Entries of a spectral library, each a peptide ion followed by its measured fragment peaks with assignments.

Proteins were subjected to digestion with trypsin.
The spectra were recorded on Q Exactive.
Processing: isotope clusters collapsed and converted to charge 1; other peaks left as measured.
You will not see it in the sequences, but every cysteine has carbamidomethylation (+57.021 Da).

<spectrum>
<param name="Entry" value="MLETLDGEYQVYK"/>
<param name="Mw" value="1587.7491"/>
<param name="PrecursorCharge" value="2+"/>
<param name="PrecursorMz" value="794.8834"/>
<mz_values>101.0709 102.0548 104.0527 110.0711 120.0806 129.1018 130.0856 136.0751 140.0697 143.1174 147.1120 155.0809 169.1326 171.1119 172.1145 175.1184 183.1115 185.0911 185.1638 187.1427 197.1272 200.1386 203.1017 213.0860 213.1580 215.1380 217.1358 228.1327 231.0967 243.1322 244.1640 245.1306 280.1638 284.1258 292.1284 302.0969 308.1591 310.1741 313.2221 326.1681 340.1459 344.1804 346.1758 374.1713 391.1979 409.2436 439.2538 457.2068 465.1607 475.2184 519.2880 520.2750 537.3003 577.2565 593.2148 692.2799 700.3617 851.3832 886.4151 1001.4497 1072.5844 1114.5251 1215.5850 1344.6292</mz_values>
<intensity_values>308 429 1947 495 383 1151 643 1715 199 646 1252 189 342 369 2549 331 210 393 496 466 308 248 261 1062 324 694 10000 662 414 952 187 3552 285 601 1083 607 403 1562 274 1381 706 610 298 1083 335 756 189 815 298 409 210 324 483 206 189 365 1025 312 1619 2295 316 735 629 275</intensity_values>
<ion>"imm. Q" "imm. E" "imm. M" "" "" "y1-H2O" "y1-NH3" "imm. Y" "" "" "y1" "" "" "" "" "" "" "" "" "TL-CO internal" "TL-H2O internal" "QV-CO internal" "ET-CO internal" "ET-H2O internal" "" "TL internal" "a2" "QV internal" "ET internal" "LE internal" "" "b2" "" "" "YQ internal" "DGE internal" "" "y2" "" "LET-H2O internal" "" "LET internal" "a3" "b3" "YQV internal" "y3" "" "b4-H2O" "DGEY internal" "b4" "y4-H2O" "y4-NH3" "y4" "" "" "" "y5" "" "y7" "y8" "" "y9" "y10" "y11"</ion>
</spectrum>
Probability: 99%